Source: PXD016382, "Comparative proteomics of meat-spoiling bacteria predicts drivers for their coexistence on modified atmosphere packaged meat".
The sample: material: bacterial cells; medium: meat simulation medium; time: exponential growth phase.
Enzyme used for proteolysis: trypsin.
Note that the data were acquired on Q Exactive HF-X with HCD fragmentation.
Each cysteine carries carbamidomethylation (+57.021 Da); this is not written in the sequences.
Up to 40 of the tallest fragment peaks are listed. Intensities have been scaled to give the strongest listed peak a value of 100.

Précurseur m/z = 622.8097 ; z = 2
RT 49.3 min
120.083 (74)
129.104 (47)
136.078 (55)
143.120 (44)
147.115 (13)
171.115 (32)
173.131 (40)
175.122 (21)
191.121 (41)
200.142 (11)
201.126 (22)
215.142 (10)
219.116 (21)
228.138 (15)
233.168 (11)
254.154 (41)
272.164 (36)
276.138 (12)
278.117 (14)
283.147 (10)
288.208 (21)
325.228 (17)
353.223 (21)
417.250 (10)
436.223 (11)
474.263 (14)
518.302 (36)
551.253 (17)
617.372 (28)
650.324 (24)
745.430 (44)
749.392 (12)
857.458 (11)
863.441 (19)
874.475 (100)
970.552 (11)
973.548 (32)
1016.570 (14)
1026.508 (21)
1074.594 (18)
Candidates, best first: {"AFYNVVDW(ox)SK": "moderate, 75%"}
Precursor neutral mass: 1243.605 Da
Assigned peaks:
* 147.12 = y1
* 436.22 = y3
* 551.25 = y4
* 650.32 = y5
* 749.39 = y6
* 863.44 = y7
* 1026.51 = y8
* 219.12 = b2
* 129.10 = y1-H2O
* 191.12 = a2
* 120.08 = Imm-F
* 136.08 = Imm-Y